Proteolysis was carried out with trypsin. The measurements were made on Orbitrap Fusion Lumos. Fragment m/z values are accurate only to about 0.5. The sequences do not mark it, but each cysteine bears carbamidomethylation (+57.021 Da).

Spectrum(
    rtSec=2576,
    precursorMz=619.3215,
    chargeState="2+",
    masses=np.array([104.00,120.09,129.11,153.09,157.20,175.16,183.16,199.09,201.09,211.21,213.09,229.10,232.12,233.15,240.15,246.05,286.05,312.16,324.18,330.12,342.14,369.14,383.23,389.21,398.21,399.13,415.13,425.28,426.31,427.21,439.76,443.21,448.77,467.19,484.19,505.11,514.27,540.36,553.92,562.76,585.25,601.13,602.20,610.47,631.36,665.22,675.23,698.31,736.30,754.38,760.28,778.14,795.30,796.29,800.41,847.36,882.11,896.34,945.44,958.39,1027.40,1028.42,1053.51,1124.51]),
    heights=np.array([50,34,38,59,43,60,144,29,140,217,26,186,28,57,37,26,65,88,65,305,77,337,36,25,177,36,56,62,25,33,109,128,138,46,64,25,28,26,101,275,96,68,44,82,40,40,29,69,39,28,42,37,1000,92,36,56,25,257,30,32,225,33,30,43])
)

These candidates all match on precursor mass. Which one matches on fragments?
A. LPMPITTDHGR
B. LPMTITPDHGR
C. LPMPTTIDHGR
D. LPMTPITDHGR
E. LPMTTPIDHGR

Answer: D, LPMTPITDHGR.

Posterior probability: 99%
Peaks accounted for: 104.00: M immonium; 175.16: y1; 183.16: a2; 211.21: b2; 232.12: y2; 324.18: b3-H2O; 342.14: b3; 369.14: y3; 398.21: y7++; 415.13: a4; 425.28: b4-H2O; 439.76: y8-H2O++; 443.21: b4; 448.77: y8++; 467.19: y4-NH3; 484.19: y4; 514.27: y9++; 540.36: b5; 553.92: y10-H2O++; 562.76: y10++; 585.25: y5; 610.47: parent-H2O++; 698.31: y6; 736.30: b7-H2O; 754.38: b7; 795.30: y7; 796.29: y7 isotope; 896.34: y8; 1027.40: y9; 1028.42: y9 isotope; 1124.51: y10